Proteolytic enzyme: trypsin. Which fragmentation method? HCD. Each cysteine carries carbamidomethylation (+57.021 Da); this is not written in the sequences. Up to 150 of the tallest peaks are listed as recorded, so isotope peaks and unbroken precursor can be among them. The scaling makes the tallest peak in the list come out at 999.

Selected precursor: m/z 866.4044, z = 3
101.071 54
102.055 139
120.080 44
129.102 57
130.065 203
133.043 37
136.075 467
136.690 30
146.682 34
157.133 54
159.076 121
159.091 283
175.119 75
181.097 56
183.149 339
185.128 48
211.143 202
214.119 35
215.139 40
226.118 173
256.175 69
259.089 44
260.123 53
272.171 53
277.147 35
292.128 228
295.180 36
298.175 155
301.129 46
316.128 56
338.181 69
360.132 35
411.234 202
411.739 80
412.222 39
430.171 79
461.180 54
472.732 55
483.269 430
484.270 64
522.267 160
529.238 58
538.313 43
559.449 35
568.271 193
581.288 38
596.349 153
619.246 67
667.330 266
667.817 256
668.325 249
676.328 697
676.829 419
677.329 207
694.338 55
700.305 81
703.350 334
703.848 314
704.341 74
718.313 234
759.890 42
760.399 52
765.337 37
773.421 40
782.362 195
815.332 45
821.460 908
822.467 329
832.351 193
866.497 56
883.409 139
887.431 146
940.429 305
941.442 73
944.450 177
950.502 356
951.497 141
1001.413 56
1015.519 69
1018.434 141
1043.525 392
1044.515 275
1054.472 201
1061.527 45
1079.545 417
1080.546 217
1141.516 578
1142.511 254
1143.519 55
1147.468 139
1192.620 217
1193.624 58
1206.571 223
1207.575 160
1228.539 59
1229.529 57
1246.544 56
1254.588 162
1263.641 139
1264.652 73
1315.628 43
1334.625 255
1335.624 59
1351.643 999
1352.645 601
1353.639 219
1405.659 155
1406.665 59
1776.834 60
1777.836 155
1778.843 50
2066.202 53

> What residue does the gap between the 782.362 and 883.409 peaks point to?
The gap is 101.047, which matches threonine (T), residue mass 101.048.

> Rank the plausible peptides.
SATCAQVNWEVPLSNGTDVTEYR
Chance of being right: 0.99

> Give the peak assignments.
  1351.643 y12
  676.328 y12^2+
  1352.645 y12 isotope
  1141.516 y10
  136.075 imm Y
  676.829 y12^2+ isotope
  183.149 internal PL-CO
  940.429 y8
  159.091 imm W
  667.330 y5
  667.817 y12-NH3^2+
  1334.625 y12-NH3
  1142.511 y10 isotope
  718.313 b7
  1353.639 y12 2nd isotope
  677.329 y12^2+ 2nd isotope
  211.143 internal PL
  1054.472 y9
  782.362 y6
  568.271 y4
  832.351 b8
  1254.588 y11
  298.175 internal PLS
  1018.434 b9
  1147.468 b10
  102.055 imm E
  883.409 y7
  159.076 b2
  700.305 b7-H2O
  430.171 internal NWE
  175.119 y1
  338.181 y2
  619.246 b6
  1335.624 y12-NH3 isotope
  1228.539 b11-H2O
  529.238 internal VNWE
  316.128 internal WE
  1001.413 b9-NH3
  1246.544 b11
  1143.519 y10 2nd isotope
  101.071 imm Q
  461.180 internal TCAQ
  260.123 b3
  301.129 internal NW
  815.332 b8-NH3
  765.337 y6-NH3
  133.043 imm C(cam)
  360.132 internal CAQ
  214.119 internal VN
Probable co-eluting peptide: RVPANYADGVYQALEEPQLPNPR [z=3] - b2 256.175, y2 272.171, y5 596.349, y7 821.460, b8 887.431, b9 944.450, y8 950.502, b10 1043.525, y9 1079.545, y10 1192.620, b16 1776.834